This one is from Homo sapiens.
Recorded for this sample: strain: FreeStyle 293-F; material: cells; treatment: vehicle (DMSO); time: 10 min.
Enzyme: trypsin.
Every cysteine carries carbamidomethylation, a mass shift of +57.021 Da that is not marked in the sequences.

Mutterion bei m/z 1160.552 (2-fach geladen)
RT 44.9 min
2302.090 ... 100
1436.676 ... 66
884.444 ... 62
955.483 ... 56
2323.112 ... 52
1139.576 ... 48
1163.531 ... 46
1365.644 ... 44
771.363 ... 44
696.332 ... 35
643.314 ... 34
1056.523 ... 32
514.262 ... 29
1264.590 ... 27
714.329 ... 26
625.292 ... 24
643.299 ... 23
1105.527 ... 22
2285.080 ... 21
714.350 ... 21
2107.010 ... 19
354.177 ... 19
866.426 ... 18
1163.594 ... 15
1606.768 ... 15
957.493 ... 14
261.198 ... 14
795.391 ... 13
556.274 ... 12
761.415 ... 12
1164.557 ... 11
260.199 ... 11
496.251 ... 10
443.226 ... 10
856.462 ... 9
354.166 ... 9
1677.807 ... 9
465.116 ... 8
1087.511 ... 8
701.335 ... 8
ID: AAAASAAEAGIATTGTEDSDDALLK (confidence 0.99)
Elemental formula: C95H158N26O41; Share of listed intensity explained: 66%; Cleavages seen: 12 of 24; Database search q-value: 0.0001; Measured neutral mass: 2319.089 Da
Peak identities:
2302.090 ... 100 [n/a]
1436.676 ... 66 [y14]
884.444 ... 62 [b11]
955.483 ... 56 [b12]
2323.112 ... 52 [n/a]
1139.576 ... 48 [b14-H2O]
1163.531 ... 46 [y11]
1365.644 ... 44 [y13]
771.363 ... 44 [b10]
696.332 ... 35 [b9-H2O]
643.314 ... 34 [n/a]
1056.523 ... 32 [b13]
514.262 ... 29 [b7]
1264.590 ... 27 [y12]
714.329 ... 26 [n/a]
625.292 ... 24 [b8-H2O]
643.299 ... 23 [b8]
1105.527 ... 22 [n/a]
2285.080 ... 21 [n/a]
714.350 ... 21 [b9]
2107.010 ... 19 [y22]
354.177 ... 19 [b5-H2O]
866.426 ... 18 [b11-H2O]
1163.594 ... 15 [n/a]
1606.768 ... 15 [y16]
957.493 ... 14 [n/a]
261.198 ... 14 [n/a]
795.391 ... 13 [y16-NH3²⁺]
556.274 ... 12 [n/a]
761.415 ... 12 [y7]
1164.557 ... 11 [n/a]
260.199 ... 11 [y2]
496.251 ... 10 [b7-H2O]
443.226 ... 10 [b6]
856.462 ... 9 [n/a]
354.166 ... 9 [n/a]
1677.807 ... 9 [y17]
465.116 ... 8 [n/a]
1087.511 ... 8 [n/a]
701.335 ... 8 [n/a]